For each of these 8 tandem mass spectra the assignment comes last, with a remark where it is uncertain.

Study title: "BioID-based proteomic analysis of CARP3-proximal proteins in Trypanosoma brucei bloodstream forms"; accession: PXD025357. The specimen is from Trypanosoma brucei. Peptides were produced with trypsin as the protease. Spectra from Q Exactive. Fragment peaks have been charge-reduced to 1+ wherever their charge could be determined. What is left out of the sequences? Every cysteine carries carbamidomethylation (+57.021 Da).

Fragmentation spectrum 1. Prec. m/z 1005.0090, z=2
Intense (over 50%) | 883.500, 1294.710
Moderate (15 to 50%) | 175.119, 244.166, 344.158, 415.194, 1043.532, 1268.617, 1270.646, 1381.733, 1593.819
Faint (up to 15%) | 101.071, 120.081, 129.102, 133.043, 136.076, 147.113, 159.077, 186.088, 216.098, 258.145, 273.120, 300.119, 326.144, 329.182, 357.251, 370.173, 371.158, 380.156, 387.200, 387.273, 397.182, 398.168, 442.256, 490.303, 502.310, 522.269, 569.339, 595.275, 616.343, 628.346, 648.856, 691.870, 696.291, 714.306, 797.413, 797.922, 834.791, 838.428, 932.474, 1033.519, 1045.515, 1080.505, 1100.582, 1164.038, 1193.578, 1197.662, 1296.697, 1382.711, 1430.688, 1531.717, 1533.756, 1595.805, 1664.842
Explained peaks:
m/z 147.113: y1 +K
m/z 1197.662: y11
m/z 1294.710: y12 +P
m/z 1381.733: y13 +S
m/z 1593.819: y15 +PD
m/z 797.413: y15^2
m/z 1664.842: y16 +A
m/z 159.077: b2 +AS
m/z 216.098: b3 +G
m/z 344.158: b4 +Q
m/z 415.194: b5 +A
m/z 714.306: b8 +PDS
m/z 129.102: y1-18
m/z 258.145: y2-18
m/z 326.144: b4-18
m/z 397.182: b5-18
m/z 398.168: b5-17
m/z 696.291: b8-18
m/z 387.200: a5
m/z 186.088: internal GQ
m/z 273.120: internal SGQ
m/z 300.119: internal PDS
m/z 371.158: internal APDS
m/z 101.071: Imm-Q
m/z 797.922: y15^2 isotope
Peptide matches:
#1 ASGQAPDSPPGPALMELLEK via the M+1 peak, probability 0.90

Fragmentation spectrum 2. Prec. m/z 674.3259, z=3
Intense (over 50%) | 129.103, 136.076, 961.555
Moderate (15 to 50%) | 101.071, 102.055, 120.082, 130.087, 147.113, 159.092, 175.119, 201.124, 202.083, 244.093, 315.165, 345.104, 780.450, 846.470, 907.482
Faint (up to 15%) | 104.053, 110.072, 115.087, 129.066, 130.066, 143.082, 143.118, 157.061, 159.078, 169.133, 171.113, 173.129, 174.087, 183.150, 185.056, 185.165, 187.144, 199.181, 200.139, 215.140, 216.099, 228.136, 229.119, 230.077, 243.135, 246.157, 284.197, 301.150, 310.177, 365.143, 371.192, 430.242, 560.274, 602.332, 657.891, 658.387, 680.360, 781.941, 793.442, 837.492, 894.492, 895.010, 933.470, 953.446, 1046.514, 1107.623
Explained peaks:
m/z 147.113: y1 +K
m/z 310.177: y2 +Y
m/z 680.360: y5 +EQL
m/z 793.442: y6 +L
m/z 907.482: y7 +N
m/z 1107.623: y9 +SL
m/z 953.446: y17^2
m/z 202.083: b2 +NS
m/z 365.143: b3 +Y
m/z 129.103: y1-18
m/z 130.087: y1-17
m/z 185.056: b2-17
m/z 174.087: a2
m/z 244.093: internal GGE
m/z 315.165: internal SLN
m/z 371.192: internal LEQ
m/z 101.071: Imm-Q
m/z 102.055: Imm-E
m/z 136.076: Imm-Y
Peptide matches:
#1 NSYYGGEAASLNLEQLYK via the M+1 peak, probability 0.99

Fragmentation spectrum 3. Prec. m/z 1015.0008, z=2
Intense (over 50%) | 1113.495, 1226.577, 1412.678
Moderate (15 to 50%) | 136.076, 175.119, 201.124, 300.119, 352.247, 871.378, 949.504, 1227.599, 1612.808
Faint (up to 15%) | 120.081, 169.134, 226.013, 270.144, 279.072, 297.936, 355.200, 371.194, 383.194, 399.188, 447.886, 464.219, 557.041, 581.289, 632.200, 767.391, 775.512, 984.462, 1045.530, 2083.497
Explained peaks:
m/z 175.119: y1 +R
m/z 871.378: y6
m/z 984.462: y7 +I
m/z 1113.495: y8 +E
m/z 1226.577: y9 +L
m/z 1412.678: y11 +SV
m/z 1612.808: y13 +TV
m/z 1045.530: b10
m/z 300.119: b3-18
m/z 399.188: b4-18
m/z 201.124: internal TV
m/z 136.076: Imm-Y
Peptide matches:
#1 ESTVTVSVLEIYCEMIR, probability 0.90

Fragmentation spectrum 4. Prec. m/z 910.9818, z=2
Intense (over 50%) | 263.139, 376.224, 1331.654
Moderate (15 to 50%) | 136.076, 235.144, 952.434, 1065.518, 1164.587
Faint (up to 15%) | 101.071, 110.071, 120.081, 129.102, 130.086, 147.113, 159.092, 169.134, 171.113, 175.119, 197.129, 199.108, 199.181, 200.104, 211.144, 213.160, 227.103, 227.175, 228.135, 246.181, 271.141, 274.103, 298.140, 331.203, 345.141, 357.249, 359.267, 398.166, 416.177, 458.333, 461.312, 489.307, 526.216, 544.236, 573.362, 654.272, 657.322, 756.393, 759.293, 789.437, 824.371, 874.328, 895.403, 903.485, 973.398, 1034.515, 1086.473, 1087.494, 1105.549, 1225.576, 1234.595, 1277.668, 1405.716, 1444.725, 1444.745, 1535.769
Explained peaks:
m/z 147.113: y1 +K
m/z 246.181: y2 +V
m/z 359.267: y3 +L
m/z 458.333: y4 +V
m/z 573.362: y5 +D
m/z 789.437: y7 +TD
m/z 903.485: y8 +N
m/z 1034.515: y9 +M
m/z 1105.549: y10 +A
m/z 1234.595: y11 +E
m/z 1331.654: y12 +P
m/z 1444.745: y13 +L
m/z 263.139: b2 +YV
m/z 376.224: b3 +I
m/z 489.307: b4 +L
m/z 129.102: y1-18
m/z 130.086: y1-17
m/z 657.322: y12-18^2
m/z 235.144: a2
m/z 461.312: a4
m/z 199.108: internal PE-28
m/z 199.181: internal IL-28
m/z 211.144: internal LP
m/z 213.160: internal VI
m/z 227.103: internal PE
m/z 227.175: internal IL
m/z 298.140: internal PEA
m/z 136.076: Imm-Y
Peptide matches:
#1 YVILPEAMNTDDVLVK via the M+1 peak, probability 0.99

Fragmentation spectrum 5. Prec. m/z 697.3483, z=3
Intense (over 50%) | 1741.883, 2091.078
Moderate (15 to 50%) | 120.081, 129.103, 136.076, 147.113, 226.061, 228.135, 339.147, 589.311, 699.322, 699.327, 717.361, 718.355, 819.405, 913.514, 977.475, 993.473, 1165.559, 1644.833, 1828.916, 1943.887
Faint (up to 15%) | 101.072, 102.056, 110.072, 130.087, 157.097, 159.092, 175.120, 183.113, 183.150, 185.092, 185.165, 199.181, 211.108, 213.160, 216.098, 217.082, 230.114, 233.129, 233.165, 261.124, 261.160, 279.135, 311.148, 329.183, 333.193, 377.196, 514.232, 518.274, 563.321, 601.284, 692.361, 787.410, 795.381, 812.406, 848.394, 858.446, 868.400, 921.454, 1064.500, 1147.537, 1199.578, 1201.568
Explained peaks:
m/z 175.120: y1 +R
m/z 377.196: y3 +AM
m/z 848.394: y7
m/z 1644.833: y14
m/z 1741.883: y15 +P
m/z 1828.916: y16 +S
m/z 261.124: b2 +YP
m/z 233.129: a2
m/z 102.056: Imm-E
m/z 136.076: Imm-Y
Peptide matches:
#1 YPSPPTIEEVKEINDAMR via the M+1 peak, probability 0.65

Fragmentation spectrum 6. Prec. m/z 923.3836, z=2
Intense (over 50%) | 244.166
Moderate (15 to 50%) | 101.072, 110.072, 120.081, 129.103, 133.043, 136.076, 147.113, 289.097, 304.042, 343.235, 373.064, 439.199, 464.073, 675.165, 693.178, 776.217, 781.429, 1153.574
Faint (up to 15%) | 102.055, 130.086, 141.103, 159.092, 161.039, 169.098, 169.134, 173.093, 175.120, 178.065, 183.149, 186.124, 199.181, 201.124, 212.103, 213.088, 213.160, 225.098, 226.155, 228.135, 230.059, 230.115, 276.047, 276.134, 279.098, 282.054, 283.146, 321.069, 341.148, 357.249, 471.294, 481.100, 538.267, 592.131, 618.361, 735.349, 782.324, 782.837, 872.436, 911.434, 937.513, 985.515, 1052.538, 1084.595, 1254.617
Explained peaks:
m/z 147.113: y1 +K
m/z 244.166: y2 +P
m/z 343.235: y3 +V
m/z 471.294: y4 +Q
m/z 618.361: y5 +F
m/z 781.429: y6 +Y
m/z 937.513: y8 +GV
m/z 1052.538: y9 +D
m/z 321.069: b2 +CC
m/z 481.100: b3 +C
m/z 592.131: b4 +Q(-nh3)
m/z 693.178: b5 +T
m/z 129.103: y1-18
m/z 130.086: y1-17
m/z 226.155: y2-18
m/z 675.165: b5-18
m/z 776.217: b6-18
m/z 133.043: a1
m/z 213.088: internal Q(-nh3)T
m/z 228.135: internal QV
m/z 276.134: internal FQ
m/z 439.199: internal YFQ
m/z 538.267: internal VYFQ
m/z 101.072: Imm-Q
m/z 120.081: Imm-F
m/z 136.076: Imm-Y
Peptide matches:
#1 CCCQ(-nh3)TTDGVYFQVPK, probability 0.75

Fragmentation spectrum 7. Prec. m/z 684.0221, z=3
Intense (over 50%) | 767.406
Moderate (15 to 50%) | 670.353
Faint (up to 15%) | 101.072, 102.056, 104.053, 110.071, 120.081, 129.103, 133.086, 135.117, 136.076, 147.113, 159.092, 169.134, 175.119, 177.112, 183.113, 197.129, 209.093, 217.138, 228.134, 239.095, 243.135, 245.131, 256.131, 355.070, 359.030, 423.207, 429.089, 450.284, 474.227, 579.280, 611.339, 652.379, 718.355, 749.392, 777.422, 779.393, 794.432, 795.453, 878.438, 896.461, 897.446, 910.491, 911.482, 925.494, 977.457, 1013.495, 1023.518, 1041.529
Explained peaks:
m/z 474.227: y4
m/z 670.353: y6 +PV
m/z 767.406: y7 +P
m/z 896.461: y8 +E
m/z 256.131: b3 +GPT
m/z 611.339: b6 +LLE
m/z 795.453: b8 +AL
m/z 910.491: b9 +D
m/z 1041.529: b10 +M
m/z 749.392: y7-18
m/z 878.438: y8-18
m/z 1023.518: b10-18
m/z 228.134: a3
m/z 169.134: internal PV-28
m/z 197.129: internal PV
m/z 217.138: internal ML-28
m/z 243.135: internal LE
m/z 245.131: internal ML
m/z 450.284: internal PPVR
m/z 102.056: Imm-E
m/z 104.053: Imm-M
Peptide matches:
#1 GPTLLEALDMLEPPVRPSD, probability 0.99

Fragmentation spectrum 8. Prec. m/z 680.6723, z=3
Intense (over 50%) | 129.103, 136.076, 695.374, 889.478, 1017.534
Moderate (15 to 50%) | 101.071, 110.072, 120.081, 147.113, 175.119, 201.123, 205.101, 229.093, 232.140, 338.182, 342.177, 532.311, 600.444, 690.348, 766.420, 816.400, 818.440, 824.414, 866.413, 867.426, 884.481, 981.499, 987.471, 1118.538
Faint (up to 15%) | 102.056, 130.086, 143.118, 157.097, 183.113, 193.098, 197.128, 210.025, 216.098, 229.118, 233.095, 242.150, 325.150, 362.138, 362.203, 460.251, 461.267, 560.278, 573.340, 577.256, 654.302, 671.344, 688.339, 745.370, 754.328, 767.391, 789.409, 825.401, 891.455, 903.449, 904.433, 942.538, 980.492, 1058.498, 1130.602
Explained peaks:
m/z 147.113: y1 +K
m/z 362.203: y3 +NT
m/z 461.267: y4 +V
m/z 532.311: y5 +A
m/z 695.374: y6 +Y
m/z 766.420: y7 +A
m/z 981.499: y9 +NT
m/z 654.302: b6
m/z 767.391: b7 +L
m/z 824.414: b8 +G
m/z 987.471: b9 +Y
m/z 1058.498: b10 +A
m/z 129.103: y1-18
m/z 130.086: y1-17
m/z 183.113: b2-17
m/z 110.072: Imm-H
m/z 136.076: Imm-Y
Peptide matches:
#1 KAHDAMLGYANTAYAVNTK via the M+1 peak, probability 0.99